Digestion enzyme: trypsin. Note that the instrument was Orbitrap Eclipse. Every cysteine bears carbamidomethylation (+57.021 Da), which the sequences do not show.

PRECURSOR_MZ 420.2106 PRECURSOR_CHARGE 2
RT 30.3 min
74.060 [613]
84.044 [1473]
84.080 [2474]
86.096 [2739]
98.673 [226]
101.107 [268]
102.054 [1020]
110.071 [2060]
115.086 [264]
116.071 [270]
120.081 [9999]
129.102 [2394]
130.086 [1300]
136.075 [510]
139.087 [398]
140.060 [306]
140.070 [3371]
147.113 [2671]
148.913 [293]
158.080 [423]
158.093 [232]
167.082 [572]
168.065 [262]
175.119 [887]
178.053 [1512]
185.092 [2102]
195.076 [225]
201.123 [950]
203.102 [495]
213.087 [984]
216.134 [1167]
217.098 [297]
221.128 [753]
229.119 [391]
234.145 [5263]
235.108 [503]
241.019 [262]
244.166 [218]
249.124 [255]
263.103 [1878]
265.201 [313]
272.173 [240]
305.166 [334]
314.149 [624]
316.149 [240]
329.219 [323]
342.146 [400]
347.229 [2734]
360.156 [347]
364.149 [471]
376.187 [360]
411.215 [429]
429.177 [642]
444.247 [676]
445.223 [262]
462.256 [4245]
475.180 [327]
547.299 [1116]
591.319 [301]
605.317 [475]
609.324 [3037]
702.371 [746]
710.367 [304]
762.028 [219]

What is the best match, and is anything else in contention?
  ETFDLSK, 99%

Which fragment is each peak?
120.081 = Imm-F, 234.145 = y2, 462.256 = y4, 609.324 = y5, 86.096 = Imm-L/I, 347.229 = y3, 147.113 = y1, 84.080 = Imm-K-NH3, 129.102 = y1-H2O, 263.103 = FD internal, 84.044 = Imm-E-H2O, 130.086 = y1-NH3, 216.134 = y2-H2O, 102.054 = a1, 213.087 = b2-H2O, 201.123 = LS internal, 221.128 = TF-CO internal, 444.247 = y4-H2O, 74.060 = Imm-T, 235.108 = FD-CO internal, 203.102 = a2, 364.149 = TFD internal, 229.119 = DL internal, 376.187 = FDL internal, 360.156 = b3-H2O, 305.166 = y5^2+, 475.180 = b4-H2O, 329.219 = y3-H2O, 710.367 = y6, 591.319 = y5-H2O, 101.107 = Imm-K, 249.124 = TF internal, 316.149 = DLS internal

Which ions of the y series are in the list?
y1, y2, y3, y4, y5 and y6.

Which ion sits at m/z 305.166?
You are looking at y5^2+ at m/z 305.166, which corresponds to the last 5 residues (FDLSK), charge 2+.